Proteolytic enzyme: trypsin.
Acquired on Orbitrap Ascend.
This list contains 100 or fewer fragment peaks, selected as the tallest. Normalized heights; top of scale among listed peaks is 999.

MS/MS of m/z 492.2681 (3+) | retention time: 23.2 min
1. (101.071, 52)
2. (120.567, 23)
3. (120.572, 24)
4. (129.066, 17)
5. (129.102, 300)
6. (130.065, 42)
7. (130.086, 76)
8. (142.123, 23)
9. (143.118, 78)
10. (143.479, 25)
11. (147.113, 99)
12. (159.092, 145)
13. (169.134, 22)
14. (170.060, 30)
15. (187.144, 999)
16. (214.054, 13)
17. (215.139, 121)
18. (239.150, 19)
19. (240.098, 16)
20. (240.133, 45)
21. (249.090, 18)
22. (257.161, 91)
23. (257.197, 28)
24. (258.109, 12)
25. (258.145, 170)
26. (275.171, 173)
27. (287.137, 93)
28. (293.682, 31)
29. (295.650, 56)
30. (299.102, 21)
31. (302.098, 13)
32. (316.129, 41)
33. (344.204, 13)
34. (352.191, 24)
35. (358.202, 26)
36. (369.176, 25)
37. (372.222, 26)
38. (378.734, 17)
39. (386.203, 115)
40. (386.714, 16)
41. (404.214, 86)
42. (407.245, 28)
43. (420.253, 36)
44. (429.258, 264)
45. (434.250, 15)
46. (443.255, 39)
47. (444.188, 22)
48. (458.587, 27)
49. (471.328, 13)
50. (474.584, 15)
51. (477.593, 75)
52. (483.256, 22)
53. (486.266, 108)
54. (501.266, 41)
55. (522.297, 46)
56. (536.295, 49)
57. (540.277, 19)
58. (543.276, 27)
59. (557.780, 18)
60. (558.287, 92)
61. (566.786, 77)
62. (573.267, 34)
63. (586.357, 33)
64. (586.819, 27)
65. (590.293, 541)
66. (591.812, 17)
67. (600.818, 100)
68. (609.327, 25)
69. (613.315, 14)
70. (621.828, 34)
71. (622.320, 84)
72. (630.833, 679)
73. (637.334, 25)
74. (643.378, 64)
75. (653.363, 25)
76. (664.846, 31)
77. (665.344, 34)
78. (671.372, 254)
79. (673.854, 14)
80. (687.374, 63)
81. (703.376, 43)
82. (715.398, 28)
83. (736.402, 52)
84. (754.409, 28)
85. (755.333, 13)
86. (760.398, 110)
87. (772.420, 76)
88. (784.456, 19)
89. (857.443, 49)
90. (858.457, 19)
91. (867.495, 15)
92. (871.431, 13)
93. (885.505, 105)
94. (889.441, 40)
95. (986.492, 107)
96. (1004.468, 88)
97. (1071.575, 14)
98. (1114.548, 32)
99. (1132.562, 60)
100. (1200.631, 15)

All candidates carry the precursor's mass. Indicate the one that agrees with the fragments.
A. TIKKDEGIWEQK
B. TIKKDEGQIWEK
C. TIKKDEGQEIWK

Best fit: A

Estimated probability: 99%
Explained peaks:
101.07 imm(Q)
129.10 y1-H2O
130.09 y1-NH3
147.11 y1
159.09 imm(W)
187.14 a2
215.14 b2
240.10 internal-EQ-H2O
257.16 y2-H2O
257.20 internal-KK
258.11 internal-EQ
258.15 y2-NH3
275.17 y2
287.14 y4-NH3^2+
293.68 b5^2+
295.65 y4^2+
302.10 internal-DEG
316.13 internal-WE
352.19 y5^2+
358.20 b6^2+
372.22 internal-KKD
386.20 y3-H2O
386.71 b7^2+
404.21 y3
434.25 b8-H2O^2+
443.26 b8^2+
444.19 internal-WEQ
458.59 y11^3+
471.33 b4
486.27 parent-H2O^3+
501.27 internal-KKDE
536.30 b9^2+
557.78 y9-H2O^2+
566.79 y9^2+
573.27 y4-NH3
586.36 b5
590.29 y4
591.81 b10-H2O^2+
600.82 b10^2+
621.83 y10-H2O^2+
622.32 y10-NH3^2+
630.83 y10^2+
664.85 b11^2+
665.34 b11^2+ M+1
687.37 y11^2+
703.38 y5
715.40 b6
754.41 b7-H2O
760.40 y6
772.42 b7
867.50 b8-H2O
871.43 y7-H2O
885.51 b8
889.44 y7
1004.47 y8
1071.58 b9
1114.55 y9-H2O
1132.56 y9
1200.63 b10